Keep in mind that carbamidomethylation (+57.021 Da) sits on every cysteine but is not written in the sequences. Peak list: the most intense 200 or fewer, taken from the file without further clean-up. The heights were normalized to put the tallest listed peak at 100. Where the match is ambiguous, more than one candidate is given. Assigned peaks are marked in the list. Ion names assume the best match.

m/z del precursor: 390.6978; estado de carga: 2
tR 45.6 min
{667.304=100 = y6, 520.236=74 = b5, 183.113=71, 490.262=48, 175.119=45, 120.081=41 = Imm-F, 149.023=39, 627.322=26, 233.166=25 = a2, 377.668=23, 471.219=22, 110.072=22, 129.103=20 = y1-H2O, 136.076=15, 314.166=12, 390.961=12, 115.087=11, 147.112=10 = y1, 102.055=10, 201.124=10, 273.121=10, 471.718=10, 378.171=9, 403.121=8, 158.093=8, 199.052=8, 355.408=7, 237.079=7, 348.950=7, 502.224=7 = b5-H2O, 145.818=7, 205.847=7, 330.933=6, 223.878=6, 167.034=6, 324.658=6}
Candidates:
1. IFSGDNK | favoured, 80%
Neutral mass: 779.381 Da

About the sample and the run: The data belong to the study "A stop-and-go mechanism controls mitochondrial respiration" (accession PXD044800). Origin (species): Saccharomyces cerevisiae. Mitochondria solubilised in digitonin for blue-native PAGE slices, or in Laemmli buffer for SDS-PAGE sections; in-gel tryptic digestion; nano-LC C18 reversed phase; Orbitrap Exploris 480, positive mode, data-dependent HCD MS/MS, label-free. Recorded for this sample: material: mitochondria. Proteins were subjected to digestion with trypsin. The mass spectrometer used for acquisition was Orbitrap Exploris 480.